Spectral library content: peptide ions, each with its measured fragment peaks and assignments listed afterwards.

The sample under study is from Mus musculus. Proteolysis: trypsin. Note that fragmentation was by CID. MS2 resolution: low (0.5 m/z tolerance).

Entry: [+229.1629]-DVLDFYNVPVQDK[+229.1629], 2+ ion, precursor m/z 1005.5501
376.3 32 y1
444.3 10 b2
557.3 15 b3
619.3 9 y3
672.4 60 b4
673.4 35 b4 isotope
774.7 9
815.5 100 y5
816.6 56 y5 isotope
820.5 12
836.1 11
892.2 9
914.6 23 y6
915.7 13 y6 isotope
925.1 8
927.6 10
928.8 11
942.7 20
948.1 14
952.7 24
953.4 8
955.3 17
956.7 8
959.7 10
961.1 16
964.6 9 b6-H2O
970.4 9
972.9 11
974.1 42
975.4 12
977.1 8
979.5 16
982.6 23 b6
983.5 18 b6 isotope
984.7 25
985.6 14
988.7 25
994.4 9
997.2 31
1028.7 10 y7
1029.7 16
1077.8 9
1078.8 8
1096.6 20 b7
1097.5 42
1098.6 12
1107.3 9
1168.7 10
1191.7 16 y8
1192.7 18
1195.6 63 b8
1196.7 80
1197.8 11
1260.9 9
1289.8 8
1321.5 8
1338.8 36 y9
1339.8 72
1341.1 10
1454.8 13
1567.8 10
1634.9 12 b12
1635.9 25
1855.0 8
ID confidence: 0.99

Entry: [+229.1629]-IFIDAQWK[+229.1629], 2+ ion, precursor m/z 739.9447
230.2 7
315.4 9 a1
343.3 11 b1
376.3 26 y1
462.4 5 a2
477.3 19
490.4 19 b2
505.4 4
522.6 5
532.3 4
562.4 15 y2
580.6 4
590.5 15
596.4 6
599.9 10
603.4 19 b3
661.9 48
662.8 6
673.2 5
684.7 5
689.3 10
690.6 10
697.3 4
700.3 6
702.3 6
708.1 5
709.0 5
717.1 4
718.4 100 b4
719.4 21 b4 isotope
721.4 4
722.3 8
724.0 9
725.2 5
731.1 33 p-H2O++
734.0 5
761.5 64 y4
762.3 5 y4 isotope
776.4 5
789.5 6 b5
790.7 11
823.6 8
824.6 5
842.7 4
871.5 5
873.9 5
876.5 30 y5
889.6 11 a6
899.5 5 b6-H2O
903.7 5
917.6 22 b6
934.4 5
953.1 4
957.4 5
989.6 13 y6
1002.6 8
1103.7 16 b7
1136.7 43 y7
1249.8 8
1306.8 5
1321.9 11
1322.7 8
1323.8 18
1324.8 16
ID confidence: 0.99